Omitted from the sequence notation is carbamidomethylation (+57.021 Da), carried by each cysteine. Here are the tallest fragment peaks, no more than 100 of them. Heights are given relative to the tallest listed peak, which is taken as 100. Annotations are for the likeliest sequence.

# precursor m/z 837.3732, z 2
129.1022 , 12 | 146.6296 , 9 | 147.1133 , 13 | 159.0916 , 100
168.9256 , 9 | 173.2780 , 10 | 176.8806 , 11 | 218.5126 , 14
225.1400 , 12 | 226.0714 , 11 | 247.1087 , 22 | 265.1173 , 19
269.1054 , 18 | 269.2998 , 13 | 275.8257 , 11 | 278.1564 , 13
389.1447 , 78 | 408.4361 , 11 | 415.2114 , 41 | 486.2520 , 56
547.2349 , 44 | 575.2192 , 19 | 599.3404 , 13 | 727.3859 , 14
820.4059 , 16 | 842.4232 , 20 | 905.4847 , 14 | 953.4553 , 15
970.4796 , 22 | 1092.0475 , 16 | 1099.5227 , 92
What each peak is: {"147.1133": "y1 +K", "278.1564": "y2 +M", "415.2114": "y3 +H", "486.2520": "y4 +A", "599.3404": "y5 +I", "727.3859": "y6 +Q", "842.4232": "y7 +D", "970.4796": "y8 +Q", "1099.5227": "y9 +E", "389.1447": "b3 +(pyro)-QYN", "575.2192": "b4 +W", "129.1022": "y1-18", "953.4553": "y8-17", "247.1087": "a2", "547.2349": "a4", "269.1054": "internal HM", "159.0916": "W immonium"}
Ranking:
1. (pyro)-QYNWEQDQIAHMK (confidence 99%)
Elemental formula: C74H104N20O23S; Error: +0.9 ppm; Share of listed intensity explained: 77%; Residues the ladder does not order: Q1-N3

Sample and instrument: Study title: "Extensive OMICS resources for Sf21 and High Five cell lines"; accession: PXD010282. The study's record names Spodoptera frugiperda and Trichoplusia ni. Sample details: strain: High Five; material: cells; extract: tryptic peptides, high pH reversed-phase prefractionated; method: MaxQuant Andromeda peak list, HCD FTMS. Digestion: trypsin. Fragments with a clear isotope pattern were recalculated as singly charged ions.